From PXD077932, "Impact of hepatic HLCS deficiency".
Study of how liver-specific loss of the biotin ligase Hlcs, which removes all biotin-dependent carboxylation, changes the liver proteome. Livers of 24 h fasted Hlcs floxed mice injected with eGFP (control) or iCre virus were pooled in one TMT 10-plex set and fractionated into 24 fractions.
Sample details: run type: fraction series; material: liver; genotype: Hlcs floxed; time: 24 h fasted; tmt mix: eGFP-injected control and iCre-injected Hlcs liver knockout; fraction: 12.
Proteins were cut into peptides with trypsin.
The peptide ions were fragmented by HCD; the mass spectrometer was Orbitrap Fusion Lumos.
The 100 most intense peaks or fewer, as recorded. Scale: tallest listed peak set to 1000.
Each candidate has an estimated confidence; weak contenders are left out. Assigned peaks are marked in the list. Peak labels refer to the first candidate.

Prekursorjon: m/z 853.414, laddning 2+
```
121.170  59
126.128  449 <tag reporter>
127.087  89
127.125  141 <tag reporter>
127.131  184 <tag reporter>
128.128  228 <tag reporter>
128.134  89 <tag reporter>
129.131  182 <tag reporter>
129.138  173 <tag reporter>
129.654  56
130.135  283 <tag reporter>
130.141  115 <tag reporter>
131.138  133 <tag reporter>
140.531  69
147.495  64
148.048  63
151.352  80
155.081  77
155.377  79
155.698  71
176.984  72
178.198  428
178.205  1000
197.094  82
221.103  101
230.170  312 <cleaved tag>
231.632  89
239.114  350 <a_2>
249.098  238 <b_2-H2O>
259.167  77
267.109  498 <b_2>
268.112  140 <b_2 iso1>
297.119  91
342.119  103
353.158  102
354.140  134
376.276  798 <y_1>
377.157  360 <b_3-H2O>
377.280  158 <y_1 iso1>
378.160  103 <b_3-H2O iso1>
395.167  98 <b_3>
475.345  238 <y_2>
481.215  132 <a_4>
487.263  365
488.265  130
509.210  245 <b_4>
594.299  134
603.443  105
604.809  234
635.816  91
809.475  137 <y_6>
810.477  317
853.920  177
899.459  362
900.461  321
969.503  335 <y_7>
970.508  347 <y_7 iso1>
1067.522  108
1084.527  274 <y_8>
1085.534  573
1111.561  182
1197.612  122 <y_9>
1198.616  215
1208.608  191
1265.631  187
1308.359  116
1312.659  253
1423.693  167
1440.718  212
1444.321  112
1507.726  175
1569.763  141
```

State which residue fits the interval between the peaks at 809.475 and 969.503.
The residue mass of cysteine (C) with carbamidomethylation is 160.031, which matches the gap of 160.028.

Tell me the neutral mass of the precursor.
With 1.00728 as the proton mass, (m/z − 1.00728) × 2 = 1704.813 Da.

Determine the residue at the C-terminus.
K (lysine).

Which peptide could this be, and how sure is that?
HEQNIDC(cam)GGGYVK(tmt), near certain

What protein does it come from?
Calreticulin (Calr, P14211), residues 99 to 111.

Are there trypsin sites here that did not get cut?
There are none.